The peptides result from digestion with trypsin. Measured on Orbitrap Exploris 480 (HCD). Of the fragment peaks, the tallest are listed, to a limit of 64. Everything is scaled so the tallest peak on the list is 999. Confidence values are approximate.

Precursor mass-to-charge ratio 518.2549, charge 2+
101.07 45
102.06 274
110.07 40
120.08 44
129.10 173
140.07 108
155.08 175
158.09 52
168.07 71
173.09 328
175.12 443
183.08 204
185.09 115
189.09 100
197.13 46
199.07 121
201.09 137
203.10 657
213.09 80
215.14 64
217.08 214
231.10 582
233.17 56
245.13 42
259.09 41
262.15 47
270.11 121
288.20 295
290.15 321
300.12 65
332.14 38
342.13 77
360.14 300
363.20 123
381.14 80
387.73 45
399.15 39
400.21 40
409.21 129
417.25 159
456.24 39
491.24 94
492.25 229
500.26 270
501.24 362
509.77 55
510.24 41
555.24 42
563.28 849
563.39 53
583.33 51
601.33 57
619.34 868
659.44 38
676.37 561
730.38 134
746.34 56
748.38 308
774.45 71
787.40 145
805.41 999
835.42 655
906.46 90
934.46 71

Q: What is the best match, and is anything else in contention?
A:
- TEEIAETSR [0.99]

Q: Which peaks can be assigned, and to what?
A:
- y1 +R, 175.12
- y2 +S, 262.15
- y3 +T, 363.20
- y4 +E, 492.25
- y5 +A, 563.28
- y6 +I, 676.37
- y7 +E, 805.41
- y8 +E, 934.46
- b2 +TE, 231.10
- b3 +E, 360.14
- y1-NH3, 158.09
- y2-NH3, 245.13
- y7-H2O, 787.40
- b2-H2O, 213.09
- b3-H2O, 342.13
- a2, 203.10
- a3, 332.14
- internal-AE-CO, 173.09
- internal-AE-H2O, 183.08
- internal-TS, 189.09
- internal-AE, 201.09
- internal-EE, 259.09
- imm E, 102.06

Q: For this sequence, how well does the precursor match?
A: The deviation from the calculated m/z of 518.2513 is +7.0 ppm.

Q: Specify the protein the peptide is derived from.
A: Amino acid/polyamine transporter I (DEACI_1035, A0A8S0WEU2), residues 509 to 517.